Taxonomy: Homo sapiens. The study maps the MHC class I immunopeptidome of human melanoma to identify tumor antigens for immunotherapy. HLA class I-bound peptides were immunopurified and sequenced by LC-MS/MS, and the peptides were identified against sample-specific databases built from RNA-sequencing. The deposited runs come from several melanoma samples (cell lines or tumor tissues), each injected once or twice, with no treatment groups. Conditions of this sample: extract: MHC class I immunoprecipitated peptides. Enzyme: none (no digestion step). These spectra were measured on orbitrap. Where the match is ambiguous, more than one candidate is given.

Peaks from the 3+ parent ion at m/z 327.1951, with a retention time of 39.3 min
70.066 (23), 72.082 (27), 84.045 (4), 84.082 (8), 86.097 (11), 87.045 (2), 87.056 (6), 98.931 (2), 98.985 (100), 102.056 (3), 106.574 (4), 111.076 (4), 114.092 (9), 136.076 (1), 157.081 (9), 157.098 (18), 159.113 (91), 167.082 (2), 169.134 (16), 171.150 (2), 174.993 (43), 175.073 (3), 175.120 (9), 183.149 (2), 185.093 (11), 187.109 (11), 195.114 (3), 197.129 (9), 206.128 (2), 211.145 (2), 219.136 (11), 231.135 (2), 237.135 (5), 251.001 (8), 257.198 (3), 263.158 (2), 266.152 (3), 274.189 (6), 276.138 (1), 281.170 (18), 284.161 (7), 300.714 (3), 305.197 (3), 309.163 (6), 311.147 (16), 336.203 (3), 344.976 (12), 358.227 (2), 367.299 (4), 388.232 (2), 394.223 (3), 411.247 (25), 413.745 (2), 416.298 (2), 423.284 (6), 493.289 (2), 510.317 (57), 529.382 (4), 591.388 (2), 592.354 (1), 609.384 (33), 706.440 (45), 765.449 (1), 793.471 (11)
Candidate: SVSPVVHVR
Assignment confidence: confident, 99%
Modified residues: none | Formula: C43H74N14O12 | Calculated monoisotopic mass: 978.5611 Da | Precursor mass error: +2.5 ppm | Intensity explained: 57% | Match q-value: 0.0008 | Order not shown by the fragments: S1-V2
Marked peaks: 159.11 = a2 | 510.32 = y4 | 706.44 = y6 | 609.38 = y5 | 72.08 = imm. V | 411.25 = y3 | 70.07 = imm. P | 157.10 = internal SP-CO | 169.13 = internal PV-CO | 185.09 = internal SP | 793.47 = y7 | 187.11 = b2 | 197.13 = internal PV | 175.12 = y1 | 284.16 = internal VSP | 274.19 = y2 | 237.14 = internal VH | 305.20 = y5^2 | 266.15 = internal VSP-H2O | 336.20 = internal VVH | 394.22 = y3-NH3 | 206.13 = y3^2 | 493.29 = y4-NH3 | 388.23 = y7-H2O^2 | 167.08 = internal SP-H2O | 592.35 = y5-NH3